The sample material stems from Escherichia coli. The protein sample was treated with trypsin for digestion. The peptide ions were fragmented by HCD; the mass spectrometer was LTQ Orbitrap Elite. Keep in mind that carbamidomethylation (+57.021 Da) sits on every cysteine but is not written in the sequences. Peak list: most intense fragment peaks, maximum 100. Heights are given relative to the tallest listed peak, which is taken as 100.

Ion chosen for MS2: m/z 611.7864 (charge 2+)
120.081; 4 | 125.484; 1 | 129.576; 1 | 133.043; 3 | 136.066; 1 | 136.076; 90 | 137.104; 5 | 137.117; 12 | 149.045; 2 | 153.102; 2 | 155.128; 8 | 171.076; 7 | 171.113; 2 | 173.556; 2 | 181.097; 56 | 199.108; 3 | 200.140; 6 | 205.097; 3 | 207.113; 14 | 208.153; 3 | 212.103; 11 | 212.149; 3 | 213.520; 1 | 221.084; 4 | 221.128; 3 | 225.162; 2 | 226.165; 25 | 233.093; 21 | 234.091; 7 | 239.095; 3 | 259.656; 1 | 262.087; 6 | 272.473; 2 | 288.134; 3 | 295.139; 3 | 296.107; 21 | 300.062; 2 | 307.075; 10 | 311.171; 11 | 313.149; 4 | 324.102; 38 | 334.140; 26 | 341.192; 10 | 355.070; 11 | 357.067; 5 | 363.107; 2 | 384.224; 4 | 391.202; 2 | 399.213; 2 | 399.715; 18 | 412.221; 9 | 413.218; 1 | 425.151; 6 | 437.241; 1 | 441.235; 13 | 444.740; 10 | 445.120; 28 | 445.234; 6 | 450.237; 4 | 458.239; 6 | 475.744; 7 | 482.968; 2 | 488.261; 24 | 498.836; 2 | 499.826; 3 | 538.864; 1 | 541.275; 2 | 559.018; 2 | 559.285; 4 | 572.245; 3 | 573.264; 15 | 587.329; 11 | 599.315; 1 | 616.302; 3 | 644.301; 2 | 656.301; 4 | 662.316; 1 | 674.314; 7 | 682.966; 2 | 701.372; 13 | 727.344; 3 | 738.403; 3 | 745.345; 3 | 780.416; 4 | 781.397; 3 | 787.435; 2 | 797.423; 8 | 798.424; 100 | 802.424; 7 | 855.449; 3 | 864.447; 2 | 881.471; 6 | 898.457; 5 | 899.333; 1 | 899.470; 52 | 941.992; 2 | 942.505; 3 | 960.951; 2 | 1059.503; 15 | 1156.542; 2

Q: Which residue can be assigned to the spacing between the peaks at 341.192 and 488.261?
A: The separation is 147.069, consistent with phenylalanine (F) at residue mass 147.068.

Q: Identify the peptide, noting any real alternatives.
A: YCTPNVFDAK[Label:13C(6)15N(2)]
Estimated confidence: 99%

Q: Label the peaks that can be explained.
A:
120.08: immonium F
133.04: immonium C(cam)
136.08: immonium Y
137.12: y1-H2O
155.13: y1
171.11: int. TP-CO
181.10: int. TP-H2O
199.11: int. TP
208.15: y2-H2O
212.10: int. PN
226.17: y2
234.09: int. CT-CO
262.09: int. CT
295.14: int. TPN-H2O
296.11: a2
311.17: int. PNV
313.15: int. TPN
324.10: b2
334.14: int. FDA
341.19: y3
391.20: y7-NH3++
399.72: y7++
412.22: int. TPNV
425.15: b3
441.24: y8-H2O++
450.24: y8++
458.24: int. PNVF
488.26: y4
573.26: int. PNVFD
587.33: y5
644.30: int. PNVFDA
701.37: y6
780.42: y7-H2O
781.40: y7-NH3
798.42: y7
881.47: y8-H2O
899.47: y8
1059.50: y9